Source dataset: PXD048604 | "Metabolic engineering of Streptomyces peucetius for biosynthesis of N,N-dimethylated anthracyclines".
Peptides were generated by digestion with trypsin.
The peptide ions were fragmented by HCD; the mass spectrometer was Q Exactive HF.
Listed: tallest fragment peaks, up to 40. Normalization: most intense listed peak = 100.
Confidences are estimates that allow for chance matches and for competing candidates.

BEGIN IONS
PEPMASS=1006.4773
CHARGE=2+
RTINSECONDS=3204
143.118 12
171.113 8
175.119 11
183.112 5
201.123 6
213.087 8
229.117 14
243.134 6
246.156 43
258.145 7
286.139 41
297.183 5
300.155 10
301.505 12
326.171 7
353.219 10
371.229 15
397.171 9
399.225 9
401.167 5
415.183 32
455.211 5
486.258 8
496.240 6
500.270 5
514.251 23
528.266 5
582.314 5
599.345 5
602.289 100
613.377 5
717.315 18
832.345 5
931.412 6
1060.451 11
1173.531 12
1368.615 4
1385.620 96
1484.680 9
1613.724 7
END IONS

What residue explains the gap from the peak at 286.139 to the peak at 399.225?
Observed 113.086, residue mass 113.084, matched to leucine or isoleucine (L/I).

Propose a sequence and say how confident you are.
IDGIEVPDIEVDDPSGDAR (99%)

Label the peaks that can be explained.
143.118: internal-GI-CO
171.113: internal-GI
175.119: y1
201.123: a2
213.087: internal-PD
229.117: b2
243.134: internal-IE
246.156: y2
258.145: a3
286.139: b3
300.155: internal-GIE
326.171: internal-EVP
371.229: a4
399.225: b4
415.183: internal-DGIE
455.211: internal-PDIE
500.270: a5
528.266: b5
602.289: y6
717.315: y7
832.345: y8
931.412: y9
1060.451: y10
1173.531: y11
1385.620: y13
1484.680: y14
1613.724: y15

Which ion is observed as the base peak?
That peak, m/z 602.289, is y6: the last 6 residues (PSGDAR), charge 1+.

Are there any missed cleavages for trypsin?
Zero missed sites.

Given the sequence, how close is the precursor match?
By calculation the m/z is 1006.4764, which means an error of +0.9 ppm.

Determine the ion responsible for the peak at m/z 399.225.
That's b4 at m/z 399.225, in other words the first 4 residues (IDGI), charge 1+.